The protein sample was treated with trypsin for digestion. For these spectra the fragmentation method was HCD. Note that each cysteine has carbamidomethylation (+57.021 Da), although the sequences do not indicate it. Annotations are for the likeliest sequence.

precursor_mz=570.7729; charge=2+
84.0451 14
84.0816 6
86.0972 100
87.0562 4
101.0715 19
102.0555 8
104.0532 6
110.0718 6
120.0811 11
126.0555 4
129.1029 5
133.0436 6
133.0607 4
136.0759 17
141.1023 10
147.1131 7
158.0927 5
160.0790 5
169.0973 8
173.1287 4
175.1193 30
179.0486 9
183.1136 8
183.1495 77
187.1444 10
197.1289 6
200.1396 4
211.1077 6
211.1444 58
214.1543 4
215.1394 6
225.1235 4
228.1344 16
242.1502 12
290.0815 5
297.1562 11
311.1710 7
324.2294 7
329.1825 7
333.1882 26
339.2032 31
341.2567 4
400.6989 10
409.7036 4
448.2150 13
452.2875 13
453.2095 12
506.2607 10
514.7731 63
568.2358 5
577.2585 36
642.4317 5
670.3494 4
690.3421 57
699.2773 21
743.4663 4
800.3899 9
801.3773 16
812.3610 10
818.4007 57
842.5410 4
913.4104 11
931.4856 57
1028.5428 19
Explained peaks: 86.10: imm(L/I), 87.06: imm(N), 104.05: imm(M), 136.08: imm(Y), 158.09: y1-NH3, 175.12: y1, 200.14: a2, 211.11: b2-NH3, 228.13: b2, 311.17: b3-H2O, 329.18: b3, 453.21: y3, 568.24: y4, 699.28: y5, 812.36: y6, 913.41: y7
Best match: LNTIMDYDR (secure, 99%)
Monoisotopic mass: 1139.5281 Da; Explained intensity: 25%; Measured neutral mass: 1139.531 Da; Order not fixed by the main ion series: L1-N2, Y7-D8
Further peaks fit a co-eluting peptide: LPLQIEDASR/2 at m/z 571.32, with 211.14: b2, 324.23: b3, 333.19: y3, 448.22: y4, 452.29: b4, 577.26: y5, 690.34: y6, 818.40: y7, 931.49: y8, 1028.54: y9